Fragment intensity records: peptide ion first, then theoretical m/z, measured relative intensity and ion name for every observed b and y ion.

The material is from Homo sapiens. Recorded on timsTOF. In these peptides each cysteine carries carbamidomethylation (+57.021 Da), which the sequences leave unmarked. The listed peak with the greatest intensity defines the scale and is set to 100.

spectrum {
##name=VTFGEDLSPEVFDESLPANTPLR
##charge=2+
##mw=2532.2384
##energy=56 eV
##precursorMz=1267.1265
mass height label
385.26 88.0 y3
534.26 53.0 b5
600.35 46.0 y5
649.28 85.0 b6
762.37 70.0 b7
768.44 100.0 y7
849.40 43.0 b8
881.52 42.0 y8
968.55 43.0 y9
1075.49 54.0 b10
1097.59 33.0 y10
1174.56 40.0 b11
1212.62 38.0 y11
1359.69 20.0 y12
1458.76 36.0 y13
}

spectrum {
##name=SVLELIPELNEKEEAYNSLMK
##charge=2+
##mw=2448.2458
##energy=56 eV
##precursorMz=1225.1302
mass height label
391.24 68.4 y3
429.23 96.8 b4
542.32 76.9 b5
592.31 9.5 y5
655.40 46.3 b6
755.38 100.0 y6
826.41 98.9 y7
955.46 31.6 y8
994.58 12.6 b9
1084.50 23.2 y9
1108.62 33.7 b10
1212.59 35.8 y10
}

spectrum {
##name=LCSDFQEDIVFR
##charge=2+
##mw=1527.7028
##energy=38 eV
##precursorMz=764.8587
mass height label
274.12 48.7 b2
421.26 49.3 y3
476.18 100.0 b4
534.34 38.7 y4
623.25 58.6 b5
649.37 18.7 y5
778.41 34.7 y6
880.35 22.0 b7
906.47 12.0 y7
1053.54 34.7 y8
1168.56 33.3 y9
1255.60 34.0 y10
1354.60 24.0 b11
1415.63 12.7 y11
}

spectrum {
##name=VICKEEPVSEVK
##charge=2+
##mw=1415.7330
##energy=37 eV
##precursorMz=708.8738
mass height label
375.22 100.0 y3
630.33 58.8 b5
658.38 88.2 y6
759.37 43.1 b6
787.42 54.9 y7
916.46 47.1 y8
1044.56 22.5 y9
1171.57 46.1 b10
1204.59 53.9 y10
}

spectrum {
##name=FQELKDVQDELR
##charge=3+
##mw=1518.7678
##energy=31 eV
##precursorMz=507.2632
mass height label
276.13 62.2 b2
288.20 39.7 y2
405.18 37.2 b3
417.25 42.9 y3
501.76 75.0 y8++
532.27 46.8 y4
558.31 51.9 y9++
616.79 17.3 b10++
622.83 19.9 y10++
660.33 69.2 y5
759.40 48.1 y6
761.38 12.8 b6
874.43 100.0 y7
1002.52 57.7 y8
1115.61 40.4 y9
}

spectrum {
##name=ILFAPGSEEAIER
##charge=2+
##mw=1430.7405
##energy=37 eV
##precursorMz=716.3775
mass height label
227.18 31.8 b2
374.24 65.5 b3
445.28 68.2 b4
488.28 50.9 y4
617.33 49.1 y5
890.42 53.6 y8
987.47 100.0 y9
1058.51 69.1 y10
1205.58 19.1 y11
1318.66 32.7 y12
}

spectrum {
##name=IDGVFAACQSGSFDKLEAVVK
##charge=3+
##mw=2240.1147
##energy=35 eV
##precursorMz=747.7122
mass height label
286.14 66.9 b3
385.21 100.0 b4
532.28 33.1 b5
545.33 37.7 y5
658.41 37.7 y6
704.38 64.9 y13++
784.39 26.0 y14++
819.91 57.1 y15++
855.43 68.2 y16++
928.96 66.9 y17++
978.50 60.4 y18++
1007.01 52.0 y19++
1048.60 16.9 y9
1064.52 35.7 y20++
1192.66 32.5 y11
1279.69 26.6 y12
}

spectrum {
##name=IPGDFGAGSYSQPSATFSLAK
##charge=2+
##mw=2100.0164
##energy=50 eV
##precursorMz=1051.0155
mass height label
530.26 38.7 b5
587.28 81.3 b6
658.32 68.0 b7
666.38 81.3 y6
715.34 78.7 b8
737.42 78.7 y7
802.37 12.0 b9
921.50 97.3 y9
1049.56 76.0 y10
1052.47 100.0 b11
1299.66 88.0 y12
}

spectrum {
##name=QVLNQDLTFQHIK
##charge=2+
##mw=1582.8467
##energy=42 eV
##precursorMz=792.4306
mass height label
397.26 100.0 y3
455.26 84.9 b4
525.31 59.6 y4
672.38 95.9 y5
773.43 57.6 y6
886.51 55.6 y7
1001.54 69.7 y8
1129.60 46.5 y9
1243.64 70.7 y10
1356.73 50.5 y11
}

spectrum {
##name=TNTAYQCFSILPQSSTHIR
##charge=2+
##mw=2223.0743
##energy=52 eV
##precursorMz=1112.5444
mass height label
288.20 49.3 y2
388.18 85.7 b4
839.34 18.2 b7
925.48 100.0 y8
986.40 34.4 b8
1038.57 22.1 y9
1073.44 41.6 b9
1151.65 14.3 y10
}

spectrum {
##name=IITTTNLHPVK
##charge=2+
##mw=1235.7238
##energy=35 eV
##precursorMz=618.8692
mass height label
328.22 16.7 b3
343.23 54.9 y3
480.29 67.3 y4
593.38 29.0 y5
644.36 46.3 b6
707.42 59.9 y6
757.45 39.5 b7
808.47 58.0 y7
894.50 21.0 b8
909.52 63.6 y8
1010.56 100.0 y9
1123.65 26.5 y10
}